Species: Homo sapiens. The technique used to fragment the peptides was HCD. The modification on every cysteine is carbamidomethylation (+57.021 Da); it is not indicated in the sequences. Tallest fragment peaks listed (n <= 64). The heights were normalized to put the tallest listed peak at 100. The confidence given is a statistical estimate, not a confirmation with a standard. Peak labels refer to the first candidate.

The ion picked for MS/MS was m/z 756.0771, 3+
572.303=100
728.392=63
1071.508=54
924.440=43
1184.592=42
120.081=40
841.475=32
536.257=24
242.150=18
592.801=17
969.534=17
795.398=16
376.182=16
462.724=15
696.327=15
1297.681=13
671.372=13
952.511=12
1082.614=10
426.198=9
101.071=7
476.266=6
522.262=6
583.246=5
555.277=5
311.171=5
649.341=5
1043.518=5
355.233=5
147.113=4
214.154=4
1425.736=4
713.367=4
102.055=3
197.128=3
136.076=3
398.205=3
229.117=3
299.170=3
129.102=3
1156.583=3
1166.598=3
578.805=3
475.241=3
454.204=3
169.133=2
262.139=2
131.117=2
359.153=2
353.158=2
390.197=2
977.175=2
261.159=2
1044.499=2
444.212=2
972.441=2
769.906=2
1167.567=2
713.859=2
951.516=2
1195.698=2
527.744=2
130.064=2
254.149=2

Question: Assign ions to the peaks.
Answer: 101.07 immonium Q, 102.06 immonium E, 120.08 immonium F, 129.10 y1-H2O, 147.11 y1, 169.13 internal-VP-CO, 197.13 internal-VP, 214.15 internal-LQ-CO, 229.12 internal-VE, 242.15 internal-LQ, 254.15 internal-GVP, 261.16 internal-FL, 262.14 y2, 299.17 internal-QLG, 311.17 internal-PVN, 353.16 b4, 355.23 internal-LLQ, 359.15 y3-NH3, 376.18 y3, 398.21 b8²⁺, 426.20 internal-PVND, 454.20 b5, 462.72 b9²⁺, 476.27 y9-H2O²⁺, 536.26 b10²⁺, 555.28 y5-NH3, 572.30 y5, 583.25 b6, 592.80 b11²⁺, 649.34 b12²⁺, 671.37 y6, 696.33 b7, 713.37 b13²⁺, 728.39 y7, 769.91 b14²⁺, 795.40 b8, 841.48 y8, 924.44 b9, 951.52 y9-H2O, 952.51 y9-NH3, 969.53 y9, 1043.52 a10, 1071.51 b10, 1082.61 y10, 1184.59 b11, 1195.70 y11, 1297.68 b12, 1425.74 b13

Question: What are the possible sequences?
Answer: SAGHTEIVEFLLQLGVPVNDK
Estimated probability: 99%

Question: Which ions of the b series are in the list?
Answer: b4, b5, b6, b7, b8, b9, b10, b11, b12, b13 and b14.

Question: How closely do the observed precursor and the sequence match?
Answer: The mass error is +4.0 ppm, as the calculated m/z is 756.0741.

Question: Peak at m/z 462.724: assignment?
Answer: mz=462.724; ion=b9²⁺; description=the first 9 residues (SAGHTEIVE), charge 2+

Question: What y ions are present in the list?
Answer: y1, y2, y3, y5, y6, y7, y8, y9, y10 and y11.